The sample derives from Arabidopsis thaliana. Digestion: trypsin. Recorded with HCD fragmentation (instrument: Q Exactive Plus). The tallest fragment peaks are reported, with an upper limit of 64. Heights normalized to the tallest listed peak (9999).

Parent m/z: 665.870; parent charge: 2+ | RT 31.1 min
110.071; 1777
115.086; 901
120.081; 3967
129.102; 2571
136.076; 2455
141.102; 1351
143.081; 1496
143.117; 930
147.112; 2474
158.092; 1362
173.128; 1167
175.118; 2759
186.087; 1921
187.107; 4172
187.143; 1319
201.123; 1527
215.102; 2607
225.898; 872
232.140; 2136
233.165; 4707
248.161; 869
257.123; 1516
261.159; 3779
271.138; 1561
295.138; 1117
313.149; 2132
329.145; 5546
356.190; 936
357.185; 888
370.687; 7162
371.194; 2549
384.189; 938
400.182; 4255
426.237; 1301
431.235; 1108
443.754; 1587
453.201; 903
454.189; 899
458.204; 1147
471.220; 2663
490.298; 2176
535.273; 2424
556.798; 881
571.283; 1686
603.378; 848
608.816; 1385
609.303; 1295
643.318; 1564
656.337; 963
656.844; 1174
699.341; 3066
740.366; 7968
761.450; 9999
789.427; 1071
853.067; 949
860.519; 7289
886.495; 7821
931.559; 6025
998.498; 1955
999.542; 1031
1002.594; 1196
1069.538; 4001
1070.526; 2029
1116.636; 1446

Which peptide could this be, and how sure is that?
{"DVNAAVGTIK[+114.0429]TK": "99%"}

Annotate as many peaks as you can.
129.10: y1-H2O
147.11: y1
187.11: a2
215.10: b2
248.16: y2
257.12: int NAA
329.15: b3
356.19: int VNAA
400.18: b4
454.19: b5-NH3
471.22: b5
490.30: y3
603.38: y4
609.30: b7-H2O
761.45: y6
860.52: y7
931.56: y8
1002.59: y9
1116.64: y10